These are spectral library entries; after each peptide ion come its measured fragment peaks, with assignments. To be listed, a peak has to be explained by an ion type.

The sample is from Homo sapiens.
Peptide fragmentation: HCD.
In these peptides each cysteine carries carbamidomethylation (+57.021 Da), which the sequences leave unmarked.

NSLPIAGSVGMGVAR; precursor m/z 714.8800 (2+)
(174.0872, 40) "a2"
(175.1187, 55) "y1"
(183.1488, 215) "int(LP-CO)"
(184.0712, 56) "b2-H2O"
(202.0818, 191) "b2"
(211.1437, 129) "int(LP)"
(282.1805, 83) "int(PIA)"
(297.1546, 181) "b3-H2O"
(298.1401, 45) "b3-NH3"
(315.1655, 253) "b3"
(402.2459, 34) "y4"
(412.2171, 20) "b4"
(507.2896, 20) "b5-H2O"
(533.2840, 34) "y5"
(557.8038, 282) "y12^2"
(590.3096, 104) "y6"
(614.3490, 29) "y13^2"
(689.3724, 52) "y7"
(776.4056, 61) "y8"
(833.4283, 366) "y9"
(904.4652, 470) "y10"
(1017.5490, 119) "y11"
(1114.6018, 999) "y12"
Confidence: 0.90